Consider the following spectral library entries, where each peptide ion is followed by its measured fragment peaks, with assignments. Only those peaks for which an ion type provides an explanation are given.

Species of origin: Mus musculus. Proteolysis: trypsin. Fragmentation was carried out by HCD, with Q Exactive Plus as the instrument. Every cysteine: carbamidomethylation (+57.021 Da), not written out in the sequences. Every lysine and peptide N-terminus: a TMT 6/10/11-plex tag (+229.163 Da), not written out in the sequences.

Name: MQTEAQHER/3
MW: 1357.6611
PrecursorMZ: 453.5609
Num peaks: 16
101.071 23 imm Q
102.055 48 imm E
110.072 100 imm H
112.087 15 imm R-NH3
175.119 50 y1
230.170 65 intact tag
304.161 18 y2
361.211 29 b1
441.220 38 y3
489.269 35 b2
552.252 15 y4-NH3
569.279 23 y4
572.309 17 b3-H2O
590.317 28 b3
640.316 37 y5
719.356 25 b4
Probability correct: 0.99